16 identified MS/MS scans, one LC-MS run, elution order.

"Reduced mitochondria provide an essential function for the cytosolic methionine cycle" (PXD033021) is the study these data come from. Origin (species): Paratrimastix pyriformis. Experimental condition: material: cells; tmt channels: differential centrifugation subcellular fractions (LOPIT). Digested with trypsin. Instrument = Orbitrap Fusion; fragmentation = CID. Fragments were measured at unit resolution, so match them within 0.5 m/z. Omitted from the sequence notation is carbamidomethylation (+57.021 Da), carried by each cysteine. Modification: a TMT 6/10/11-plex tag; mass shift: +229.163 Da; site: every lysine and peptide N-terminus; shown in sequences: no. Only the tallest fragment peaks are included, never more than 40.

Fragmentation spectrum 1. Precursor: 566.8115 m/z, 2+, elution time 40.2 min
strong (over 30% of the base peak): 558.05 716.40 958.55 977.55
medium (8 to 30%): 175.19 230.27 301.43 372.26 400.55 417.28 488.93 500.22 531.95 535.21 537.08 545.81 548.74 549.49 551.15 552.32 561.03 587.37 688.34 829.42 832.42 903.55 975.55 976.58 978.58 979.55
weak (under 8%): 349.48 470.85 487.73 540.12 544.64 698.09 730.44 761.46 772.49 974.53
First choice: AAQSEIER - 0.99
Chemical formula: C44[13C]4H82N13[15N]O17; Explained intensity: 46%; Bond coverage: 7 of 7; Observed mass: 1131.608 Da
Marked peaks:
| m/z | ion |
|---|---|
| 175.19 | y1 |
| 372.26 | b2 |
| 417.28 | y3 |
| 500.22 | b3 |
| 558.05 | prec-H2O²⁺ |
| 587.37 | b4 |
| 716.40 | b5 |
| 761.46 | y6 |
| 829.42 | b6 |
| 832.42 | y7 |
| 958.55 | b7 |

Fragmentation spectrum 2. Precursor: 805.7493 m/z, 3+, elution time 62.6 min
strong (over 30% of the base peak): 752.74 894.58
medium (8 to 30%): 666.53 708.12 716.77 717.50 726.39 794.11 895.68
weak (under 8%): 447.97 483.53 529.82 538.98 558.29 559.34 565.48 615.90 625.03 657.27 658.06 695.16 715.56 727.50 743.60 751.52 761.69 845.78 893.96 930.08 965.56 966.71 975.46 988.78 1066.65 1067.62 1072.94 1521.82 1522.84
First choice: TASNEATATATTTAPAPAPTQGR - 0.90
Chemical formula: C97[13C]4H168N29[15N]O38; Explained intensity: 75%; Bond coverage: 6 of 22; Observed mass: 2414.226 Da
Marked peaks:
| m/z | ion |
|---|---|
| 558.29 | y5 |
| 559.34 | y5 13C |
| 625.03 | b11²⁺ |
| 666.53 | b12-H2O²⁺ |
| 716.77 | b13-H2O²⁺ |
| 726.39 | y7 |
| 727.50 | y7 13C |
| 752.74 | b14-H2O²⁺ |
| 761.69 | b14²⁺ |
| 894.58 | y9 |
| 895.68 | y9 13C |
| 965.56 | y10 |
| 966.71 | y10 13C |
| 1066.65 | y11 |
| 1067.62 | y11 13C |
| 1521.82 | b14 |
| 1522.84 | b14 13C |

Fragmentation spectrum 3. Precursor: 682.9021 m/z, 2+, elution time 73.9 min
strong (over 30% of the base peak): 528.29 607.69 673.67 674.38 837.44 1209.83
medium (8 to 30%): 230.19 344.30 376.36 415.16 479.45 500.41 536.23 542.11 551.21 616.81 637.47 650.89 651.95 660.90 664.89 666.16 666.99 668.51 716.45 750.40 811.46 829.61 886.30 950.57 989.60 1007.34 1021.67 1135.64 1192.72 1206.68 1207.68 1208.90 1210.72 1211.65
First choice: NAISTICK - 0.99
Chemical formula: C53[13C]8H107N13[15N]2O17S; Explained intensity: 37%; Bond coverage: 7 of 7; Observed mass: 1363.790 Da
Marked peaks:
| m/z | ion |
|---|---|
| 344.30 | b1 |
| 376.36 | y1 |
| 415.16 | b2 |
| 500.41 | a3 |
| 528.29 | b3 |
| 536.23 | y2 |
| 674.38 | prec-H2O²⁺ |
| 716.45 | b5 |
| 750.40 | y4 |
| 811.46 | b6-H2O |
| 829.61 | b6 |
| 837.44 | y5 |
| 950.57 | y6 |
| 989.60 | b7 |
| 1021.67 | y7 |

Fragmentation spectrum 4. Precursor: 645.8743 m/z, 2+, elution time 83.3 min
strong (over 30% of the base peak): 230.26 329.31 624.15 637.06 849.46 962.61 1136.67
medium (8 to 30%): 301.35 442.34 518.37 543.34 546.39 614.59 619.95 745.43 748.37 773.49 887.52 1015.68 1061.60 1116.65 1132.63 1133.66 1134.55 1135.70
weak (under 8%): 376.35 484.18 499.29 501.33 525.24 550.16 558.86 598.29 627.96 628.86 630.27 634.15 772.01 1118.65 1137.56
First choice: VLTVMNQTR - 0.99
Chemical formula: C52[13C]4H100N15[15N]O16S; Explained intensity: 53%; Bond coverage: 7 of 8; Observed mass: 1289.734 Da
Marked peaks:
| m/z | ion |
|---|---|
| 301.35 | a1 |
| 329.31 | b1 |
| 442.34 | b2 |
| 501.33 | y4-NH3 |
| 518.37 | y4 |
| 525.24 | b3-H2O |
| 543.34 | b3 |
| 637.06 | prec-H2O²⁺ |
| 748.37 | y6 |
| 773.49 | b5 |
| 849.46 | y7 |
| 887.52 | b6 |
| 962.61 | y8 |
| 1015.68 | b7 |
| 1116.65 | b8 |

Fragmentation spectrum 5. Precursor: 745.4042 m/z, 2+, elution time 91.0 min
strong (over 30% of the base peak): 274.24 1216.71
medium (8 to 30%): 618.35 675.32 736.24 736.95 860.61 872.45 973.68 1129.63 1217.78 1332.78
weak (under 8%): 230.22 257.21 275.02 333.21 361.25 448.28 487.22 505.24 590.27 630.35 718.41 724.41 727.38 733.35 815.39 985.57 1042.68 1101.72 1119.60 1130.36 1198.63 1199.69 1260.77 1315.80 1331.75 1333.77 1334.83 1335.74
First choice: MSGLGANLQDVR - 0.99
Chemical formula: C59[13C]4H109N18[15N]O20S; Explained intensity: 83%; Bond coverage: 10 of 11; Observed mass: 1488.794 Da
Marked peaks:
| m/z | ion |
|---|---|
| 257.21 | y2-NH3 |
| 274.24 | y2 |
| 333.21 | a1 |
| 361.25 | b1 |
| 448.28 | b2 |
| 487.22 | b3-H2O |
| 505.24 | b3 |
| 590.27 | a4 |
| 618.35 | b4 |
| 630.35 | y5 |
| 675.32 | b5 |
| 718.41 | a6 |
| 727.38 | y6-NH3 |
| 736.24 | prec-H2O²⁺ |
| 815.39 | y7 |
| 860.61 | b7 |
| 872.45 | y8 |
| 973.68 | b8 |
| 985.57 | y9 |
| 1042.68 | y10 |
| 1101.72 | b9 |
| 1129.63 | y11 |
| 1198.63 | b10-H2O |
| 1199.69 | b10-NH3 |
| 1216.71 | b10 |
| 1217.78 | b10 13C |
| 1315.80 | b11 |

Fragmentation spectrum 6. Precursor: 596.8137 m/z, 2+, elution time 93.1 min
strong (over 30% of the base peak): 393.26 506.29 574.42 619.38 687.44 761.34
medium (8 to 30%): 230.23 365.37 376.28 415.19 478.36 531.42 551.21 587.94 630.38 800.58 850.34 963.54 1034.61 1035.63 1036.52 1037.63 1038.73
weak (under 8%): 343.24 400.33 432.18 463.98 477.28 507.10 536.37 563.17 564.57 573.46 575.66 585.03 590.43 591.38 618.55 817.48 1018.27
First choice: LGMVMPCR - 0.99
Chemical formula: C47[13C]4H90N13[15N]O12S3; Explained intensity: 19%; Bond coverage: 5 of 7; Observed mass: 1191.613 Da
Marked peaks:
| m/z | ion |
|---|---|
| 343.24 | b1 |
| 400.33 | b2 |
| 415.19 | y3-NH3 |
| 432.18 | y3 |
| 531.42 | b3 |
| 563.17 | y4 |
| 587.94 | prec-H2O²⁺ |
| 630.38 | b4 |
| 761.34 | b5 |
| 850.34 | y7 |

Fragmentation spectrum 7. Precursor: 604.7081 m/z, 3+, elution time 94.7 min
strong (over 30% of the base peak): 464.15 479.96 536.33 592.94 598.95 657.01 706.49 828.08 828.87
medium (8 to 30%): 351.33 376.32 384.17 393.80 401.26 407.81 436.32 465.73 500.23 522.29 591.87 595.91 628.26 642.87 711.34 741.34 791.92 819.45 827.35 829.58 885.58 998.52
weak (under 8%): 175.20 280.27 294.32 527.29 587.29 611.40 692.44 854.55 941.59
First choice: KNLGSILQVPER - 0.99
Chemical formula: C75[13C]8H144N20[15N]2O22; Explained intensity: 60%; Bond coverage: 10 of 11; Observed mass: 1811.102 Da
Marked peaks:
| m/z | ion |
|---|---|
| 175.20 | y1 |
| 294.32 | b1²⁺ |
| 351.33 | b2²⁺ |
| 384.17 | y3-NH3 |
| 401.26 | y3 |
| 407.81 | b3²⁺ |
| 436.32 | b4²⁺ |
| 479.96 | b5²⁺ |
| 500.23 | y4 |
| 527.29 | b6-H2O²⁺ |
| 536.33 | b6²⁺ |
| 587.29 | b1 |
| 592.94 | b7²⁺ |
| 598.95 | prec-H2O³⁺ |
| 611.40 | y5-NH3 |
| 628.26 | y5 |
| 657.01 | b8²⁺ |
| 706.49 | b9²⁺ |
| 741.34 | y6 |
| 819.45 | b11²⁺ |
| 998.52 | y9 |

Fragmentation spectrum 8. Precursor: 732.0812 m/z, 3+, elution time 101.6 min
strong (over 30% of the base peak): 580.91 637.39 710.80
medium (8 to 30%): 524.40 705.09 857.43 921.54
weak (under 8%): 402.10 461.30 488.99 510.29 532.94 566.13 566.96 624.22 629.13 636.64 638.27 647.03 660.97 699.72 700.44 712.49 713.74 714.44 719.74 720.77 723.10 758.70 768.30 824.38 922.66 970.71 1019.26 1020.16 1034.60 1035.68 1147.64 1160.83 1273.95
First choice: KFGANAILPISM(ox)AACR - 0.90
Chemical formula: C91[13C]8H166N24[15N]2O25S2; Explained intensity: 47%; Bond coverage: 5 of 15; Observed mass: 2193.222 Da
Marked peaks:
| m/z | ion |
|---|---|
| 461.30 | y8²⁺ |
| 488.99 | b5²⁺ |
| 524.40 | b6²⁺ |
| 580.91 | b7²⁺ |
| 624.22 | y5 |
| 637.39 | b8²⁺ |
| 921.54 | y8 |
| 922.66 | y8 13C |
| 1034.60 | y9 |
| 1035.68 | y9 13C |
| 1147.64 | y10 |
| 1160.83 | b7 |
| 1273.95 | b8 |

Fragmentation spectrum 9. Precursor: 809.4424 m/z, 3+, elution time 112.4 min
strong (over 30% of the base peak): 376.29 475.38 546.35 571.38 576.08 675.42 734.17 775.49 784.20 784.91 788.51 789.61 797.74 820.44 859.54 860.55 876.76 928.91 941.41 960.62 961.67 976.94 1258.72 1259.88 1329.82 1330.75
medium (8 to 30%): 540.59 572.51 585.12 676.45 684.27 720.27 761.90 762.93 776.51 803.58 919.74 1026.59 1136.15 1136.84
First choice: LLDLGQCNDAHTAIEAVK - 0.99
Chemical formula: C99[13C]8H178N26[15N]2O33S; Explained intensity: 69%; Bond coverage: 10 of 17; Observed mass: 2425.305 Da
Marked peaks:
| m/z | ion |
|---|---|
| 376.29 | y1 |
| 475.38 | y2 |
| 546.35 | y3 |
| 571.38 | b3 |
| 572.51 | b3 13C |
| 585.12 | y9²⁺ |
| 675.42 | y4 |
| 676.45 | y4 13C |
| 734.17 | b11²⁺ |
| 784.20 | b12²⁺ |
| 788.51 | y5 |
| 789.61 | y5 13C |
| 803.58 | prec-H2O³⁺ |
| 859.54 | y6 |
| 860.55 | y6 13C |
| 876.76 | b14²⁺ |
| 919.74 | y15-H2O²⁺ |
| 928.91 | y15²⁺ |
| 941.41 | b15²⁺ |
| 960.62 | y7 |
| 961.67 | y7 13C |
| 1258.72 | b9 |
| 1259.88 | b9 13C |
| 1329.82 | b10 |
| 1330.75 | b10 13C |

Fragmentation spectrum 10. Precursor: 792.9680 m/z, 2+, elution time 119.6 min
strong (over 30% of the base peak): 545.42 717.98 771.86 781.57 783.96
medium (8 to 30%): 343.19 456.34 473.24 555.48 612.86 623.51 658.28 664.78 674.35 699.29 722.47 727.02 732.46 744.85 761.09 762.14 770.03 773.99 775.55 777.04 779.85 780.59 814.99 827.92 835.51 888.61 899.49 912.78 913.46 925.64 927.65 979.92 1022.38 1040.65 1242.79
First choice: LSDIIQANNLVR - 0.90
Chemical formula: C66[13C]4H122N19[15N]O21; Explained intensity: 33%; Bond coverage: 5 of 11; Observed mass: 1583.921 Da
Marked peaks:
| m/z | ion |
|---|---|
| 343.19 | b1 |
| 545.42 | b3 |
| 658.28 | b4 |
| 771.86 | b5 |
| 783.96 | prec-H2O²⁺ |
| 899.49 | b6 |
| 927.65 | y8 |
| 1040.65 | y9 |
| 1242.79 | y11 |

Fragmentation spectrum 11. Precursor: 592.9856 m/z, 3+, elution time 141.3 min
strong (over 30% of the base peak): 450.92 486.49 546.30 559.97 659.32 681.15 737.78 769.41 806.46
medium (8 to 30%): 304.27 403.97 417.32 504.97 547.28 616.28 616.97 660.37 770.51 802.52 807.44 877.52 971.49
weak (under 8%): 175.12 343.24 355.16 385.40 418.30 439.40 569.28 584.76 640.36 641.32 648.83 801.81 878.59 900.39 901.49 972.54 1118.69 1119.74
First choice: IPEAEMAFIELER - 0.99
Chemical formula: C77[13C]4H130N17[15N]O24S; Explained intensity: 91%; Bond coverage: 10 of 12; Observed mass: 1775.935 Da
Marked peaks:
| m/z | ion |
|---|---|
| 175.12 | y1 |
| 304.27 | y2 |
| 343.24 | b1 |
| 403.97 | y6²⁺ |
| 417.32 | y3 |
| 418.30 | y3 13C |
| 439.40 | y7²⁺ |
| 450.92 | b6²⁺ |
| 486.49 | b7²⁺ |
| 504.97 | y8²⁺ |
| 546.30 | y4 |
| 547.28 | y4 13C |
| 559.97 | b8²⁺ |
| 616.28 | b9²⁺ |
| 640.36 | b4 |
| 659.32 | y5 |
| 660.37 | y5 13C |
| 681.15 | b10²⁺ |
| 737.78 | b11²⁺ |
| 769.41 | b5 |
| 770.51 | b5 13C |
| 801.81 | b12²⁺ |
| 806.46 | y6 |
| 807.44 | y6 13C |
| 877.52 | y7 |
| 878.59 | y7 13C |
| 900.39 | b6 |
| 971.49 | b7 |
| 972.54 | b7 13C |
| 1118.69 | b8 |

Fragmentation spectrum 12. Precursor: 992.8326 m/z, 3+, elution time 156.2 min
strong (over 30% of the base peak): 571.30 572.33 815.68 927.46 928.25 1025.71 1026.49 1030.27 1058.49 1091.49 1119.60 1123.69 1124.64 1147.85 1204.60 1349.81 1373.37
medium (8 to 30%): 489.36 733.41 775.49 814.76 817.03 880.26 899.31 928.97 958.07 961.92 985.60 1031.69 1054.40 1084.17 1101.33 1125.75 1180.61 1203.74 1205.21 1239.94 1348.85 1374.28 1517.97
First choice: VPAEWDPVGPAPAAECDPLGFPADLR - 0.90
Chemical formula: C132[13C]4H203N32[15N]O40S; Explained intensity: 35%; Bond coverage: 7 of 25; Observed mass: 2975.476 Da
Marked peaks:
| m/z | ion |
|---|---|
| 571.30 | y5 |
| 572.33 | y5 13C |
| 775.49 | y7 |
| 814.76 | y15²⁺ |
| 899.31 | y17²⁺ |
| 927.46 | b6 or y18²⁺ |
| 985.60 | y9 |
| 1025.71 | y20²⁺ |
| 1123.69 | b8 |
| 1124.64 | b8 13C |
| 1180.61 | b9 |
| 1203.74 | b21²⁺ |
| 1348.85 | b11 |

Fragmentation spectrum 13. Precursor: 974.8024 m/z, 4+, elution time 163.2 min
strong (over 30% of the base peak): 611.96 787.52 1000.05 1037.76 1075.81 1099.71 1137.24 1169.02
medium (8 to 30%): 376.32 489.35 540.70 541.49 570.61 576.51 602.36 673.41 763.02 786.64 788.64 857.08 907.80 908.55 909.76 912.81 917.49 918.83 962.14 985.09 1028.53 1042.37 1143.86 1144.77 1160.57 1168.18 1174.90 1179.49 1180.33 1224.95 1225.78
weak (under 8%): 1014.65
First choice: DELACVYAALILHDDKAPISVENINAILK - 0.99
Chemical formula: C167[13C]12H294N39[15N]3O51S; Explained intensity: 50%; Bond coverage: 17 of 28; Observed mass: 3895.180 Da
Marked peaks:
| m/z | ion |
|---|---|
| 376.32 | y1 |
| 489.35 | y2 |
| 576.51 | b8²⁺ |
| 602.36 | y3 |
| 611.96 | b9²⁺ |
| 673.41 | y4 |
| 763.02 | b16³⁺ |
| 786.64 | b17³⁺ |
| 787.52 | y5 |
| 788.64 | y5 13C |
| 907.80 | b14²⁺ |
| 917.49 | b6 |
| 918.83 | b21³⁺ |
| 985.09 | y14²⁺ |
| 1014.65 | y7 |
| 1042.37 | y15²⁺ |
| 1099.71 | y16²⁺ |
| 1143.86 | b16²⁺ or y8 |
| 1168.18 | y17²⁺ |
| 1179.49 | b17²⁺ |
| 1224.95 | y18²⁺ |

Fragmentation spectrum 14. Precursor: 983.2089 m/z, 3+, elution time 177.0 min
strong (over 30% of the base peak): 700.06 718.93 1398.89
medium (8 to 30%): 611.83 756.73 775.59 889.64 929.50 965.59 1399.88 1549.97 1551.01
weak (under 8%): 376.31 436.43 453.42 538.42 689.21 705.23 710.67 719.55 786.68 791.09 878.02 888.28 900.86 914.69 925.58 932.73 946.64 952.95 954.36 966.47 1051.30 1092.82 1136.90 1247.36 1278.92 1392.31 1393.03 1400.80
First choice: QFALTVADFDVLPPIDADLTEAK - 0.90
Chemical formula: C130[13C]8H217N27[15N]2O41; Explained intensity: 72%; Bond coverage: 8 of 22; Observed mass: 2946.605 Da
Marked peaks:
| m/z | ion |
|---|---|
| 376.31 | y1 |
| 453.42 | y6²⁺ |
| 538.42 | b8²⁺ |
| 611.83 | b9²⁺ |
| 700.06 | y11²⁺ |
| 718.93 | b11²⁺ |
| 756.73 | y12²⁺ |
| 775.59 | b12²⁺ |
| 889.64 | b6 |
| 929.50 | b15²⁺ |
| 932.73 | a7 |
| 1398.89 | y11 |
| 1399.88 | y11 13C |
| 1549.97 | b12 |
| 1551.01 | b12 13C |

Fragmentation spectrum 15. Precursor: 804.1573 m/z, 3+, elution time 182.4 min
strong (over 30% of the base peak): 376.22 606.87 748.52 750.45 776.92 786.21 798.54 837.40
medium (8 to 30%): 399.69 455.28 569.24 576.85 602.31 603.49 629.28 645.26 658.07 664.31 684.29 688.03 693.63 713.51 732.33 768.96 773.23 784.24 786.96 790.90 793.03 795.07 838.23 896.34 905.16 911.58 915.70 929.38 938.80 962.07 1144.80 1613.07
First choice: FESMIPPIIGAGGIPVLLK - 0.90
Chemical formula: C109[13C]8H194N22[15N]2O27S; Explained intensity: 44%; Bond coverage: 8 of 18; Observed mass: 2409.450 Da
Marked peaks:
| m/z | ion |
|---|---|
| 376.22 | y1 |
| 399.69 | y5²⁺ |
| 602.31 | y3 |
| 629.28 | b9²⁺ |
| 658.07 | b10²⁺ |
| 693.63 | b11²⁺ |
| 750.45 | b13²⁺ |
| 798.54 | y5 |
| 837.40 | b5 |
| 838.23 | b5 13C |
| 905.16 | b16²⁺ |
| 911.58 | y6 |

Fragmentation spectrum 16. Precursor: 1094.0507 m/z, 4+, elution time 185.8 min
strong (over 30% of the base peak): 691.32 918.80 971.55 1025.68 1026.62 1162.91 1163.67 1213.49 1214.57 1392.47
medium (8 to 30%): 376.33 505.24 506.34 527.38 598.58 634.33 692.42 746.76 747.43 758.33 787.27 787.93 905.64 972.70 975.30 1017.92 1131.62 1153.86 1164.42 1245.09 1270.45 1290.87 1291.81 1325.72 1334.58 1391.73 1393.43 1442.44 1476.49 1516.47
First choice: LALACGGVCCNSVDELTPEVLGYAGLVYEQTLGEEK - 0.90
Chemical formula: C184[13C]8H308N44[15N]2O63S3; Explained intensity: 58%; Bond coverage: 17 of 35; Observed mass: 4372.174 Da
Marked peaks:
| m/z | ion |
|---|---|
| 376.33 | y1 |
| 505.24 | y2 |
| 527.38 | b3 |
| 598.58 | b4 |
| 634.33 | y3 |
| 691.32 | y4 |
| 692.42 | y4 13C |
| 758.33 | b5 |
| 905.64 | y6 |
| 971.55 | b8 |
| 972.70 | b8 13C |
| 1025.68 | b17²⁺ |
| 1131.62 | b9 |
| 1153.86 | y19-H2O²⁺ |
| 1162.91 | y19²⁺ |
| 1213.49 | y20²⁺ |
| 1245.09 | b21²⁺ |
| 1291.81 | b10 |
| 1325.72 | y9 |
| 1334.58 | y22²⁺ |
| 1391.73 | y23²⁺ |